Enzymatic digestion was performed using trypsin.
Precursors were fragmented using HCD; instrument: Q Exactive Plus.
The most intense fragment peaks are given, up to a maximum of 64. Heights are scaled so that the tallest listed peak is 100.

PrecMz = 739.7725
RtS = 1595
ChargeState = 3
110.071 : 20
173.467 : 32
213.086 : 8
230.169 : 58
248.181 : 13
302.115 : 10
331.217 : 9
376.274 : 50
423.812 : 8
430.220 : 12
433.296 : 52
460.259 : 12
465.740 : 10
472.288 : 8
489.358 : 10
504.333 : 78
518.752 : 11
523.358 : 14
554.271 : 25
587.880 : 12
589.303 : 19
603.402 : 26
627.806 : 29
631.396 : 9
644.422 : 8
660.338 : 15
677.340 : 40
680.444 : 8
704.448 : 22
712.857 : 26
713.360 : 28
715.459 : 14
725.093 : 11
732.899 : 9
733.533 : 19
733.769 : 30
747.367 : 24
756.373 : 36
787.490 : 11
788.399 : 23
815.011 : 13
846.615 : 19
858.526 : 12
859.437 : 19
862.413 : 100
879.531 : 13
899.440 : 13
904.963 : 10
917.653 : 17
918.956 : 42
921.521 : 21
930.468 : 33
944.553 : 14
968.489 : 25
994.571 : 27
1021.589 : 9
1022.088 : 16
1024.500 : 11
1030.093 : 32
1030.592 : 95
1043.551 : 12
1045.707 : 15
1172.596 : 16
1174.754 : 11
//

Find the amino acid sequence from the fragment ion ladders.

From precursor m/z 739.7725 and charge 3+, the neutral mass comes to 2216.296 Da.

Stepping through the y ions from the C-terminus, beginning from water plus a proton (19.018):
y1 376.274: +357.256 = K(+229.16)
y2 733.533: +357.259 = K(+229.16)
y3 846.615: +113.082 = L/I
y4 917.653: +71.038 = A
y5 1045.707: +128.054 = Q
y6 1174.754: +129.047 = E
What is left from the last y ion to MH+: 1042.55 = a gap that this step does not resolve

b series from the N-terminal end, starting value H+ (1.007):
b1 331.217: +330.210 = T with the terminal +229.16
b2 460.259: +129.042 = E
b3 589.303: +129.044 = E
b4 660.338: +71.035 = A
b5 788.399: +128.061 = Q
b6 859.437: +71.038 = A
b7 930.468: +71.031 = A
b8 1043.551: +113.083 = L/I
b9 1172.596: +129.045 = E

Result: [TMT6plex]-TEEAQAALEQALK[TMT6plex]K[TMT6plex], 2216.298 Da (calculated). The steps do not tell L from I, so the letters chosen there are not shown by the ladders.

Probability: 99%
Peaks accounted for:
y1 376.274
y2 733.533
y3 846.615
y3++ 423.812
y4 917.653
y5 1045.707
y5++ 523.358
y6 1174.754
y6++ 587.880
y7++ 644.422
y9++ 715.459
y11++ 815.011
y12++ 879.531
b1 331.217
b2 460.259
b3 589.303
b4 660.338
b5 788.399
b6 859.437
b7 930.468
b8 1043.551
b9 1172.596
b13++ 921.521
precursor-H2O+++ 733.769
cleaved tag 230.169